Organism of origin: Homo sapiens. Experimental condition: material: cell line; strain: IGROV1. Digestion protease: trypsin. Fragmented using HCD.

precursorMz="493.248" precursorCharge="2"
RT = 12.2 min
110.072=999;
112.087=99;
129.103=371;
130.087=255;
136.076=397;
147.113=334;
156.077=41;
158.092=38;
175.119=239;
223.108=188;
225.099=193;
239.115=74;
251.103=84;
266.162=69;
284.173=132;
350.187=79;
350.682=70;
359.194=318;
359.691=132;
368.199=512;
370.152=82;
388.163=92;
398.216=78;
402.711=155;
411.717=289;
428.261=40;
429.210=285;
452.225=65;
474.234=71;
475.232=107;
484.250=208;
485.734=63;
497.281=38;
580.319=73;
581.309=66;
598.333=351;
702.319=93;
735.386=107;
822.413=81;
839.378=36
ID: YSHTVNHK
Match confidence: 0.99
Mods: none | Elemental formula: C43H64N14O13 | Calculated monoisotopic mass: 984.4777 Da | Matched intensity: 81% | From protein: UPF0461 protein C5orf24 (C5orf24, Q7Z6I8) | Residues: 42-49 | Organism: Homo sapiens
Assignments:
y1 147.11
y2 284.17
y3 398.22
y4 497.28
y5 598.33
y6 735.39
y6++ 368.20
y7 822.41
y7++ 411.72
b2 251.10
b3 388.16
b6 702.32
b7 839.38
y1-H2O 129.10
y1-NH3 130.09
y2-H2O 266.16
y5-H2O 580.32
y5-NH3 581.31
y6-H2O++ 359.19
y6-NH3++ 359.69
y7-H2O++ 402.71
b3-H2O 370.15
a2 223.11
internal SH 225.10
internal HT 239.12
internal HTVN 452.23
immonium H 110.07
immonium Y 136.08